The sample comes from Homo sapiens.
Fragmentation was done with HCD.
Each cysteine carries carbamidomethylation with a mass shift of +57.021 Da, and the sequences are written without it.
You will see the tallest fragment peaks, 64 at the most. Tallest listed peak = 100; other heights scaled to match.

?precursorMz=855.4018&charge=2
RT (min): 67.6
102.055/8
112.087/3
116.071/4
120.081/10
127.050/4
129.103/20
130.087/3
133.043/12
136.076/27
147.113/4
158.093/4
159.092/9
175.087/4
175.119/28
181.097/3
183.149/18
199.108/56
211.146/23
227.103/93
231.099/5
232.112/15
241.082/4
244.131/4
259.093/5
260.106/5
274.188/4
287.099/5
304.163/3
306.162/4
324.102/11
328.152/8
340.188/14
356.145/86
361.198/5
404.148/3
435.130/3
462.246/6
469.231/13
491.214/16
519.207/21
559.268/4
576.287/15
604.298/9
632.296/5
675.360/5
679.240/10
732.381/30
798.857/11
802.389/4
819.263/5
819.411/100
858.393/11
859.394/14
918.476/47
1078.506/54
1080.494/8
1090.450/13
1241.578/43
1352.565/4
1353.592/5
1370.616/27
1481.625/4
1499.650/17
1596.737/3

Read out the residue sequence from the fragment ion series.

With m/z 855.4018 and charge 2+, the precursor has a neutral mass of 1708.789 Da.

Series: y; read from: C-terminus; start: water plus a proton (19.018):
y1 175.119: +156.101 = R
y2 361.198: +186.079 = W
y3 462.246: +101.048 = T
y4 576.287: +114.041 = N
y5 675.360: +99.073 = V
y6 732.381: +57.021 = G
y7 819.411: +87.030 = S
y8 918.476: +99.065 = V
y9 1078.506: +160.030 = C(+57.02)
y10 1241.578: +163.072 = Y
y11 1370.616: +129.038 = E
y12 1499.650: +129.034 = E
Between the last y ion and the whole peptide (MH+): 210.15 = possibly L/I + P

b series, reading in from the N-terminus, initial value a proton (1.007):
b2 211.146: +210.139 = possibly L/I + P
b3 340.188: +129.042 = E
b4 469.231: +129.043 = E
b5 632.296: +163.065 = Y

That gives [210.139]EEYCVSGVNTWR; these steps do not settle the rest.

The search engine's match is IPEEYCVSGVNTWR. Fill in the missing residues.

210.139 = IP (calculated 210.137)
Calculated mass 1708.788 Da; observed 1708.789 Da.

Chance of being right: 99%
Marked peaks:
imm. E 102.055
imm. R-NH3 112.087
imm. C(cam) 133.043
imm. Y 136.076
y1-NH3 158.093
imm. W 159.092
y1 175.119
a2 183.149
int. PE-CO 199.108
b2 211.146
int. PE 227.103
int. EE-CO 231.099
int. CV-CO 232.112
int. EE-H2O 241.082
int. VSG 244.131
int. EE 259.093
int. CV 260.106
int. YC 324.102
b3 340.188
int. PEE 356.145
y2 361.198
y3 462.246
b4 469.231
int. PEEY 519.207
y4-NH3 559.268
y4 576.287
a5 604.298
b5 632.296
y5 675.360
int. PEEYC 679.240
y6 732.381
y13++ 798.857
y7-NH3 802.389
y7 819.411
y8 918.476
y9 1078.506
y10 1241.578
y11-NH3 1353.592
y11 1370.616
y12-H2O 1481.625
y12 1499.650
y13 1596.737